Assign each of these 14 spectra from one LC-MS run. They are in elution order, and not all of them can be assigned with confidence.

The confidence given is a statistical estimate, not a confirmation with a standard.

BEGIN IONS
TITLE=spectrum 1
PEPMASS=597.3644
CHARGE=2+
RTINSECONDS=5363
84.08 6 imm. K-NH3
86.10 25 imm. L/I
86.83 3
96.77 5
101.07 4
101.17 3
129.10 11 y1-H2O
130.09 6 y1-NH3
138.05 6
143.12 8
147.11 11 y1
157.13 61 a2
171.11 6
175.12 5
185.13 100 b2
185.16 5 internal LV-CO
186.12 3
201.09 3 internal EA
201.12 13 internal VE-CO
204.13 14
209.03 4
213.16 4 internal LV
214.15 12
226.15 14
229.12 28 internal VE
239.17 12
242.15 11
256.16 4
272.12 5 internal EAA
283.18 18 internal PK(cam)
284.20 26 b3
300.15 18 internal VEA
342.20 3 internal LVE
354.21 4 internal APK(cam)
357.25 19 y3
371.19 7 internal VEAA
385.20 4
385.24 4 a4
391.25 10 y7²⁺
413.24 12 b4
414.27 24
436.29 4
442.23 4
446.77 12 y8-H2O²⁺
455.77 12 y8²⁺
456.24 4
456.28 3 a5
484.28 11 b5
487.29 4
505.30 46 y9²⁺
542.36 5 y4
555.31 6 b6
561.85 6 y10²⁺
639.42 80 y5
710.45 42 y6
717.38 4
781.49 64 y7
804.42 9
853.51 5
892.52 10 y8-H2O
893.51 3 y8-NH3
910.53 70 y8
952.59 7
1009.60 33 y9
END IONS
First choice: ALVEAAPK(cam)PIK [more likely than not]

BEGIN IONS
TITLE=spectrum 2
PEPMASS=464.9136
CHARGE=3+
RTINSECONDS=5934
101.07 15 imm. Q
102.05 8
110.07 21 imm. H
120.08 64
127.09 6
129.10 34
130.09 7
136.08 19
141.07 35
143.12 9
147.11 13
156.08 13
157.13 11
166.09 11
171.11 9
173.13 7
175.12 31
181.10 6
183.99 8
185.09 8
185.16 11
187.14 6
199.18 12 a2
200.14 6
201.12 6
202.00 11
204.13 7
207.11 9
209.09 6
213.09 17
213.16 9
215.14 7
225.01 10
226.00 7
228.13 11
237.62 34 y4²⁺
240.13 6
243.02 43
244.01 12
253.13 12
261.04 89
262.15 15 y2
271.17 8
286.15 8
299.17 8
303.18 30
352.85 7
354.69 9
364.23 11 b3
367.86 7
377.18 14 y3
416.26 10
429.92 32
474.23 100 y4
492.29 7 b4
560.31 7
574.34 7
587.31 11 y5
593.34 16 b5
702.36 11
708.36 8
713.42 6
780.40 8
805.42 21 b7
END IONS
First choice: LLHQTPDLPDRS selected as M+1 [almost certain]
Modifications: none; Calculated monoisotopic mass: 1390.7205 Da; Order taken from the database: L1-H3, P6-D7, R11-S12

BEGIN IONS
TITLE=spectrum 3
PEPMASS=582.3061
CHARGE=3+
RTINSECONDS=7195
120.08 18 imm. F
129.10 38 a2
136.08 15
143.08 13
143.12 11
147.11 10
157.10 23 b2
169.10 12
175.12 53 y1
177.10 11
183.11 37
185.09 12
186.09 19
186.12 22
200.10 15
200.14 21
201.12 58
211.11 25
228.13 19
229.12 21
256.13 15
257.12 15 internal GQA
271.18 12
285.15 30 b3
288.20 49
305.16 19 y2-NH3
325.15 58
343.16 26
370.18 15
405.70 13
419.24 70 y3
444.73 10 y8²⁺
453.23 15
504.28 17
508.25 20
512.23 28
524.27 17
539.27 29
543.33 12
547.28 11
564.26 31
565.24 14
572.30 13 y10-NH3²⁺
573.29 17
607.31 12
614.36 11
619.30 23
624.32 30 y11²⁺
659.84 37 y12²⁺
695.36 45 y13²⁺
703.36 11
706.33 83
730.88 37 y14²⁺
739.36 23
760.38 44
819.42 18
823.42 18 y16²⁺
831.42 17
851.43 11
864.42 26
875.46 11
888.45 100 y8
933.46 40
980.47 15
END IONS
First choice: VGQAAASSK(cam)PGSIDPFR [more likely than not]

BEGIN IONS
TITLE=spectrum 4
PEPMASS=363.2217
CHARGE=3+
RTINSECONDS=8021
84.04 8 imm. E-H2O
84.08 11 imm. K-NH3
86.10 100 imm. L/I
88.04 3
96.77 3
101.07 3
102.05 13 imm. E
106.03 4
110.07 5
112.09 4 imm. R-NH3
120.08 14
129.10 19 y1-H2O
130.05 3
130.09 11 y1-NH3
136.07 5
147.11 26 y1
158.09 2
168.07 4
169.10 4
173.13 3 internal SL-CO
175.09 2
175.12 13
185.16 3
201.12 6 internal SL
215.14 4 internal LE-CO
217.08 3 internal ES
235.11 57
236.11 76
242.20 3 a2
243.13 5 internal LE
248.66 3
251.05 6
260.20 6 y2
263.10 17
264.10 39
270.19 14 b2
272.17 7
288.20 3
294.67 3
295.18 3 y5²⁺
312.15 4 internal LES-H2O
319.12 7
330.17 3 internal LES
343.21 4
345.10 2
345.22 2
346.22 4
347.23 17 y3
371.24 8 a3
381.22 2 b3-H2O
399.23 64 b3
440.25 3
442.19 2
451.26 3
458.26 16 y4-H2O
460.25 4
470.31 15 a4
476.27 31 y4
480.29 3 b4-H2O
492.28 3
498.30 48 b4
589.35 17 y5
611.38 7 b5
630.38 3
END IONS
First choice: RLEVLESLK selected as M+1 [almost certain]
Modifications: none; Calculated monoisotopic mass: 1085.6445 Da; Order taken from the database: R1-L2

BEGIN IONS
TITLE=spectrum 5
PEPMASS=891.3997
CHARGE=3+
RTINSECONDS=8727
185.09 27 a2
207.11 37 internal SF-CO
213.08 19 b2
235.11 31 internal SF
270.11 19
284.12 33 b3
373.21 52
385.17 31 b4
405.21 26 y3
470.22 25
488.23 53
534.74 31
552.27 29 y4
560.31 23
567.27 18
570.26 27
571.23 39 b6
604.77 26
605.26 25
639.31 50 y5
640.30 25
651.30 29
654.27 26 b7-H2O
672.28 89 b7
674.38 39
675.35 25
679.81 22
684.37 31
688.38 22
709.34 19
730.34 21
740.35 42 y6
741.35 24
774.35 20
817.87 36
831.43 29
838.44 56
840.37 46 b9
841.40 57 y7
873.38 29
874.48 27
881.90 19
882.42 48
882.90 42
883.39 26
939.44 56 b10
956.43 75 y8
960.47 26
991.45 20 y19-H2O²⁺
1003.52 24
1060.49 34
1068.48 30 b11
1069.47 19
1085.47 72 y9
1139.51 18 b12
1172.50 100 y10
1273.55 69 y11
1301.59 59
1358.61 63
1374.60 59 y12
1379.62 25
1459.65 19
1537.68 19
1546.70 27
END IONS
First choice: DPATDATPAVEASATTSEDTTSFTER selected as M+1 [almost certain]
Modifications: none; Calculated monoisotopic mass: 2670.1780 Da; Order taken from the database: D1-P2, D5-A6, P8-A9, S13-A14, T24-R26

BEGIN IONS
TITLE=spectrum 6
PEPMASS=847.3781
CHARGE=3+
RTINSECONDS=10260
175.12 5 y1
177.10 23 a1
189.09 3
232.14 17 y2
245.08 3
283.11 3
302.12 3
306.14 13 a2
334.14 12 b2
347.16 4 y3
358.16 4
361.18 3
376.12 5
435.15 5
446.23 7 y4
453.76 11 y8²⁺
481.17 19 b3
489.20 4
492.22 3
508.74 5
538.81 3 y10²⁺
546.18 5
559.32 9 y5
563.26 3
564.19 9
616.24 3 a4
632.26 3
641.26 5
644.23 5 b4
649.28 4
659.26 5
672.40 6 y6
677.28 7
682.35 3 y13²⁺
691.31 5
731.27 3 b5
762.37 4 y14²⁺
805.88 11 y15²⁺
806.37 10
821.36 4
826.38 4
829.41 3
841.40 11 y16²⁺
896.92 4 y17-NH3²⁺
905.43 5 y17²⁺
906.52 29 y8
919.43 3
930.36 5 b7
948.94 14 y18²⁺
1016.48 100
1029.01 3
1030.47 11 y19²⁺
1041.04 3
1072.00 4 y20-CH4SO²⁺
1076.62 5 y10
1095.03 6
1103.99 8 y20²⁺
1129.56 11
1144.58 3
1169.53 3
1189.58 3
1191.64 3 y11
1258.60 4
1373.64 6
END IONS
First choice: (cam)-FEM(ox)YSQASC(cam)GDDGLPHLIVDGR [more likely than not] / FE(cam)M(ox)YSQASC(cam)GDDGLPHLIVDGR [less likely]
The site of the modification is ambiguous.

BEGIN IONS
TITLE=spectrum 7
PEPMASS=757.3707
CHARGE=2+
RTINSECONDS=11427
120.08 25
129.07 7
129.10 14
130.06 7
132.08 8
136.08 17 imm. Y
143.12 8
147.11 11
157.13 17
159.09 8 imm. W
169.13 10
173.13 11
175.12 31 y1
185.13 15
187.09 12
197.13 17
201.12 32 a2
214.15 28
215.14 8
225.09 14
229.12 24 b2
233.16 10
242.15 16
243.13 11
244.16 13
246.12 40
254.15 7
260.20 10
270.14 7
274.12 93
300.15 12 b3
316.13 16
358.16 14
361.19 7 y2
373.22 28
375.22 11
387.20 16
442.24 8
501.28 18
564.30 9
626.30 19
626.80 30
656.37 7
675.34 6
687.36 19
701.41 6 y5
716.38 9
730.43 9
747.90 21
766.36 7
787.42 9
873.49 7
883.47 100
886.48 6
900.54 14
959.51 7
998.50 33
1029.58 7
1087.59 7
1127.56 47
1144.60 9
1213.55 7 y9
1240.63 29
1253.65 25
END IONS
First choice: DLASDYM(ox)LQVWR selected as M+1 [less likely]

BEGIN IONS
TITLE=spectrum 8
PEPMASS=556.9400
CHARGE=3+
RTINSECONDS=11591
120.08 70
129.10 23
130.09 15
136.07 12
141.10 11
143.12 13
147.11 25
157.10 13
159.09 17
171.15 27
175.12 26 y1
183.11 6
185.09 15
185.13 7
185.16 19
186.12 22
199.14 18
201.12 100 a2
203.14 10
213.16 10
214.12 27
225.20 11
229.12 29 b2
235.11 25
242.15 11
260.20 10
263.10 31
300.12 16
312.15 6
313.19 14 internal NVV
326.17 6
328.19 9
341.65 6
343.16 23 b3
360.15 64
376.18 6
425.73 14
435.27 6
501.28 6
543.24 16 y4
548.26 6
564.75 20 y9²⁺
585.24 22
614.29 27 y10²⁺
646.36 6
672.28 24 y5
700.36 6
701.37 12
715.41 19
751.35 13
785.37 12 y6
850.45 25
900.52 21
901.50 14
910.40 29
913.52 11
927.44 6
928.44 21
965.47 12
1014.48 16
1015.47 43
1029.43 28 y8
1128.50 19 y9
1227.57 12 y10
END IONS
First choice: DLNVVVS(fo)ELEAC(cam)HR [highly likely]
Modifications: formylation on S7 and carbamidomethylation on C12; Calculated monoisotopic mass: 1667.7937 Da; Order taken from the database: D1-L2, S7-E8, A11-H13

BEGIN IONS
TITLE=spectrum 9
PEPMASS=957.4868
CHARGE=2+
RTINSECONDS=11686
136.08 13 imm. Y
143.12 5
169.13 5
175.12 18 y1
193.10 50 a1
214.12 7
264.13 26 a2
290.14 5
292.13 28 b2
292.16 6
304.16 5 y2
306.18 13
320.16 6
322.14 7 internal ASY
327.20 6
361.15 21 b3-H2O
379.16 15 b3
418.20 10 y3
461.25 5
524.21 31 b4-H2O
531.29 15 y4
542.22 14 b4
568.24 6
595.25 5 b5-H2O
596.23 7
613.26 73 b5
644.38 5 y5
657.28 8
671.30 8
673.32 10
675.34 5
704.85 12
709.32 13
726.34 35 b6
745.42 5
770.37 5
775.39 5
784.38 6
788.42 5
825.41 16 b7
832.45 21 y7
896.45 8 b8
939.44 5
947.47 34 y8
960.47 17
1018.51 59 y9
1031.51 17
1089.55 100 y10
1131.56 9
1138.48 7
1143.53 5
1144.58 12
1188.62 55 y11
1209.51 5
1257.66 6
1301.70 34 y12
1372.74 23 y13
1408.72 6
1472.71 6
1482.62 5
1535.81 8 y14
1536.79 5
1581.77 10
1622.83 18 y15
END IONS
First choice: (cam)-YASYALVAADSTILNER [more likely than not]

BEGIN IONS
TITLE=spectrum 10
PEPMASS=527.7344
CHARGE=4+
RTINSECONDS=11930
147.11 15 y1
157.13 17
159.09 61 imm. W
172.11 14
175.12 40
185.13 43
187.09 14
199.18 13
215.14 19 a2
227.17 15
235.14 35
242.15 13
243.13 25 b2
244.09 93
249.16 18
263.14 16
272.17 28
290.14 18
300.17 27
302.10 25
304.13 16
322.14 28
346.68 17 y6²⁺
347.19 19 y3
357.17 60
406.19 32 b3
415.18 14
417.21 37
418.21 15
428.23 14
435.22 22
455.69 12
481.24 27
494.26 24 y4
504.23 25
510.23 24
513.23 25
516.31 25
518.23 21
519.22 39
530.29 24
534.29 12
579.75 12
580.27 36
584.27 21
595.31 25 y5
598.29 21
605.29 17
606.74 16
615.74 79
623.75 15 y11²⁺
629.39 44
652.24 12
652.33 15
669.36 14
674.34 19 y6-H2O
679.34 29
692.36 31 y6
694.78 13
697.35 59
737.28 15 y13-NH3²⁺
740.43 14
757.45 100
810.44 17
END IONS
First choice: IEYIVEDGASDWPTFAEK, carrying a calcium ion in place of two protons (+37.947 Da) at an undetermined site [about even]

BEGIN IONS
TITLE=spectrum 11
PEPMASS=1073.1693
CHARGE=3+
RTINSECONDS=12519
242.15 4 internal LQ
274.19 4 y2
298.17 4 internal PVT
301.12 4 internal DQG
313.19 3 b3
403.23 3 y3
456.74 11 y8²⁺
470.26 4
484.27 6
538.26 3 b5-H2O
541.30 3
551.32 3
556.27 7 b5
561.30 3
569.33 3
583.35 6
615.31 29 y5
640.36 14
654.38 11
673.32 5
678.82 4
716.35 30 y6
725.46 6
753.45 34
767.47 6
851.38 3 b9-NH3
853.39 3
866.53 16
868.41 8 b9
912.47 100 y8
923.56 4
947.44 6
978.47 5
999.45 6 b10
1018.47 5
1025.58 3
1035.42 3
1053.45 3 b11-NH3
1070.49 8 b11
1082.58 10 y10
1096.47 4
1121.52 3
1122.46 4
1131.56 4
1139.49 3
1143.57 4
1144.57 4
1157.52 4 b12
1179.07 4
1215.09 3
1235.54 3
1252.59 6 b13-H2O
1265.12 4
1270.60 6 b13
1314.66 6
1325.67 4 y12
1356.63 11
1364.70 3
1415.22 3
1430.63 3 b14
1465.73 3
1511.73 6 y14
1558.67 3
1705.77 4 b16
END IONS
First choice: QALQDPSGAMASIC(cam)QFGEDQGLPVTPDEVR selected as M+1 [almost certain]
Modifications: carbamidomethylation on C14; Calculated monoisotopic mass: 3215.4863 Da; Order taken from the database: Q1-L3, Q4-D5, P6-A9, Q15-F16, G17-E18, D19-Q20, G21-L22, P23-V24, P26-D27, V29-R30

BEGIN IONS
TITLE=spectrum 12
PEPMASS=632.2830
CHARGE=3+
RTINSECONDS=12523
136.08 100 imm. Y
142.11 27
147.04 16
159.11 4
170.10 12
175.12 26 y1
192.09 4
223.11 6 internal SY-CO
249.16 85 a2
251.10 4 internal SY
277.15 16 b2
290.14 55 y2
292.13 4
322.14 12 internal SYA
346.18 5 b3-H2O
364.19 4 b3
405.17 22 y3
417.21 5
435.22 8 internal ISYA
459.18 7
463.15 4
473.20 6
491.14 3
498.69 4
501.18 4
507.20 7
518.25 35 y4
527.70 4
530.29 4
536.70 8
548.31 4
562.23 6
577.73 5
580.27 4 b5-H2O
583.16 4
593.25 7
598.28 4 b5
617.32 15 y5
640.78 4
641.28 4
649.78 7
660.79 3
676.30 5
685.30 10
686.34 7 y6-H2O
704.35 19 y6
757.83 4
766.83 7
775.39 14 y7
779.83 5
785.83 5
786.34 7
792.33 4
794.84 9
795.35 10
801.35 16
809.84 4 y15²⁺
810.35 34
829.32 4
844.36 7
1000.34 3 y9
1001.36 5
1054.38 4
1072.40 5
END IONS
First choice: YISYALLAGDASVLDDR, carrying an iron(III) ion in place of three protons (+52.911 Da) at an undetermined site [highly likely]

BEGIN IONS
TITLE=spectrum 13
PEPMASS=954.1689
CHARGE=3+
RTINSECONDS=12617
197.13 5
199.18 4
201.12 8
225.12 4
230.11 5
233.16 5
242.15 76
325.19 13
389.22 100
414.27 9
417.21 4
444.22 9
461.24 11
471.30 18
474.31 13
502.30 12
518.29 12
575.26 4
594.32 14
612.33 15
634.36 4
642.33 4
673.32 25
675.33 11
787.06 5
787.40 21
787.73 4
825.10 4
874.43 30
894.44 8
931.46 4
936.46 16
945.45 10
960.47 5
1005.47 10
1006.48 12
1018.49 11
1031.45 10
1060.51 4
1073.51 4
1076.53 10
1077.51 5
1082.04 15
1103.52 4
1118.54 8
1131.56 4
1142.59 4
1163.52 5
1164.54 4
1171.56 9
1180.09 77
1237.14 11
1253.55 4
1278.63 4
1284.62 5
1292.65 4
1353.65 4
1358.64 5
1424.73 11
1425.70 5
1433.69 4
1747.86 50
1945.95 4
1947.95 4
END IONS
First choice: unidentified

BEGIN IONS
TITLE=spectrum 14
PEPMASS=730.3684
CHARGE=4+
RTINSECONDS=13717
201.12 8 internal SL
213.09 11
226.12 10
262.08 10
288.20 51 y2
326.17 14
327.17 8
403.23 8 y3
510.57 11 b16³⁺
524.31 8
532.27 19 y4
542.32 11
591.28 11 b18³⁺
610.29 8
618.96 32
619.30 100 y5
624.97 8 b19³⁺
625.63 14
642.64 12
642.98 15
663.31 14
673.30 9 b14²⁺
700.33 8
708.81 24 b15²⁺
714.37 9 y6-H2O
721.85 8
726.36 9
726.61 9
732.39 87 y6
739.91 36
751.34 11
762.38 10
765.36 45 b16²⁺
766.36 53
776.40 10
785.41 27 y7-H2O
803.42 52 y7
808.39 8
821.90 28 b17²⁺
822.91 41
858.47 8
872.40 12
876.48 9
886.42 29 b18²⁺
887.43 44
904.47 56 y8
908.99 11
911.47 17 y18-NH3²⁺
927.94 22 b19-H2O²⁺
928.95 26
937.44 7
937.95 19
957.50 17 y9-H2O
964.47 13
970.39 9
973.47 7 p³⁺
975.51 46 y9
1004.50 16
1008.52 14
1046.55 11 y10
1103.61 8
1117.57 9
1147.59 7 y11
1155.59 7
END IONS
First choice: M(ox)GSHPSLATAE(-h2o)HGAALLETAATALSEDLR [less likely] / M(ox)GSHPSLAT(-h2o)AEHGAALLETAATALSEDLR [less likely] / M(ox)GS(-h2o)HPSLATAEHGAALLETAATALSEDLR [less likely] / M(ox)GSHPS(-h2o)LATAEHGAALLETAATALSEDLR [less likely]
The site of the modification is ambiguous.

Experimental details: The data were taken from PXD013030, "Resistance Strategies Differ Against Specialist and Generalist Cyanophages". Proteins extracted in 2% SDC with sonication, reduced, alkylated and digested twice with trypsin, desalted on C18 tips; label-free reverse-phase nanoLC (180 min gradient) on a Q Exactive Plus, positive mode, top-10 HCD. Experimental condition: organism: Synechococcus; treatment: cyanophage infection. Cleavage enzyme: trypsin. The spectra were recorded with HCD fragmentation.